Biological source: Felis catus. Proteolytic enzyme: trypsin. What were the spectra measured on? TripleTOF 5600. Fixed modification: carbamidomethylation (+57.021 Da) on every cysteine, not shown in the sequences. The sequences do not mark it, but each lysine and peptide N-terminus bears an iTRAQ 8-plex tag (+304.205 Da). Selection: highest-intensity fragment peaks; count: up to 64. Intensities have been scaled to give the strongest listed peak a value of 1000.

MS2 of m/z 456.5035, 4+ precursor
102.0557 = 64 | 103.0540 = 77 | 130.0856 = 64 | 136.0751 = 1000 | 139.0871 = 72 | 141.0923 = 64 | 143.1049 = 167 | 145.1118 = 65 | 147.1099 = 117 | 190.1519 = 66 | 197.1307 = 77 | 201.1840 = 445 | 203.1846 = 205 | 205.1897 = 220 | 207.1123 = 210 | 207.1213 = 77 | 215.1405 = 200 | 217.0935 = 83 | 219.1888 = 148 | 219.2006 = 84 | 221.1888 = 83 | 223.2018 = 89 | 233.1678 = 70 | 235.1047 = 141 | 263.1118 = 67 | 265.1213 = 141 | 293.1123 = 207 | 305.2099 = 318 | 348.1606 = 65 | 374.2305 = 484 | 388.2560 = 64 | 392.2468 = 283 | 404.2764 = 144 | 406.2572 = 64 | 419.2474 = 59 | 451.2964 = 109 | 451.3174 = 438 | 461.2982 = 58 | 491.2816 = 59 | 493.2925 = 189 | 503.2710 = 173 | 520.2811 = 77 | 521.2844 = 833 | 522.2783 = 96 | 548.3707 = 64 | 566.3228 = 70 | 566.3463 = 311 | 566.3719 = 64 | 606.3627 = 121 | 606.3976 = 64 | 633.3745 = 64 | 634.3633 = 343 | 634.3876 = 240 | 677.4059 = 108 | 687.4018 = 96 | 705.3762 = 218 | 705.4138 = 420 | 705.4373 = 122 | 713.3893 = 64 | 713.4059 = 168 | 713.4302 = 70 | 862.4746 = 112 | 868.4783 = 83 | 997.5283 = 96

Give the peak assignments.
451.3174 y1 +K, 566.3463 y2 +D, 713.4059 y3 +F, 392.2468 b1 +S, 521.2844 b2 +E, 634.3633 b3 +L, 705.4138 b4 +A, 868.4783 b5 +Y, 997.5283 b6 +E, 503.2710 b2-H2O, 687.4018 b4-H2O, 493.2925 a2, 265.1213 internal YE-CO, 293.1123 internal YE, 102.0557 immonium E, 136.0751 immonium Y

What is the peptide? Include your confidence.
SELAYEIFDK
Match probability: 0.99

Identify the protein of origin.
Myomesin 2 (MYOM2, A0ABI7VVK2), residues 1061 to 1070.